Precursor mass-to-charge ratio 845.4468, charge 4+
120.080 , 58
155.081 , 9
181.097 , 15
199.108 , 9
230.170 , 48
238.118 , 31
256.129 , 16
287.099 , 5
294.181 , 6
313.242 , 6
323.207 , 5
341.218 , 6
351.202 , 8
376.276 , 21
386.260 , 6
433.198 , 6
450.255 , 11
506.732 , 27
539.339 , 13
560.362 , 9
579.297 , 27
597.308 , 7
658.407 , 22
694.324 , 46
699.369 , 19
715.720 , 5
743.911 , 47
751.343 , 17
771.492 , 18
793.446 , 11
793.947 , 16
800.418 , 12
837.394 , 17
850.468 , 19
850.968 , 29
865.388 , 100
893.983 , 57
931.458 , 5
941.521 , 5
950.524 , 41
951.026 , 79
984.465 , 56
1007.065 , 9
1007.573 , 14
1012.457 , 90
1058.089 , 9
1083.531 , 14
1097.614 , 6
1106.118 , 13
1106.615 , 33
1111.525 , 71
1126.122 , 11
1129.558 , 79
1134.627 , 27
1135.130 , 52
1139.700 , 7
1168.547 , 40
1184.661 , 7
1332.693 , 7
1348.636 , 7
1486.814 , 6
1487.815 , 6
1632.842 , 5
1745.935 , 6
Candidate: (tmt)-GYEN(deam)GNFVGPTIISNVK(tmt)PTMTC(cam)YK(tmt)
Confidence in the match: 0.99
Mods: a TMT 6/10/11-plex tag on the N-terminus, deamidation on N4, a TMT 6/10/11-plex tag on K17, carbamidomethylation on C22 and a TMT 6/10/11-plex tag on K24
Molecular formula: C143[13C]12H243N32[15N]3O44S2
Precursor mass error: -0.8 ppm
Intensity explained: 88%
Cleavages seen: 20 of 23
From protein: methylmalonate-semialdehyde dehydrogenase (CoA acylating) (ALDH6A1, A0ABI8AAA9)
Position in protein: 427-450
Organism: Felis catus
Precursor neutral mass: 3377.758 Da
Order not shown by the fragments: G1-Y2, P10-T11, P18-T19
Matched peaks:
m/z 865.388: b6
m/z 1012.457: b7
m/z 951.026: y12 2+ isotope
m/z 1129.558: y7
m/z 1111.525: b8
m/z 120.080: Imm-F
m/z 893.983: y11 2+
m/z 984.465: a7
m/z 1135.130: y16 2+ isotope
m/z 230.170: intact tag
m/z 743.911: y8 2+
m/z 694.324: b4
m/z 950.524: y12 2+
m/z 1168.547: b9
m/z 238.118: int(GPT-H2O)
m/z 850.968: y10 2+ isotope
m/z 579.297: b3
m/z 1134.627: y16 2+
m/z 658.407: int(SNVK(tmt))
m/z 376.276: y1
m/z 699.369: y3
m/z 850.468: y10 2+
m/z 837.394: a6
m/z 751.343: b5
m/z 793.947: y9 2+ isotope
m/z 256.129: int(GPT)
m/z 181.097: int(PT-H2O)
m/z 1007.573: y13 2+ isotope
m/z 1083.531: a8
m/z 539.339: y2
m/z 1106.118: y15 2+
m/z 800.418: y4
m/z 793.446: y9 2+
m/z 450.255: b2
m/z 1126.122: y16-NH3 2+
m/z 1007.065: y13 2+
m/z 155.081: int(GP)
m/z 199.108: int(PT)
m/z 1348.636: b11-H2O
m/z 1487.815: y8 isotope
m/z 1486.814: y8
m/z 1097.614: y15-NH3 2+
m/z 287.099: int(N(deam)GN)
m/z 931.458: y5
m/z 941.521: y12-H2O 2+

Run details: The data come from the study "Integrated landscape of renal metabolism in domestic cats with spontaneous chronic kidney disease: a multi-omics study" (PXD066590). Organism of origin: Felis catus. Tissue bead-beaten in RIPA, spiked with beta-lactoglobulin, reduced, alkylated, acetone precipitated, trypsin/Lys-C digested, TMT 6-plex labelled, pooled, RP and SCX cleaned; nanoLC-MS/MS on Orbitrap Fusion Lumos, three injections per TMT set. The sample: material: kidney medulla. Digest: trypsin. Run on Orbitrap Fusion Lumos.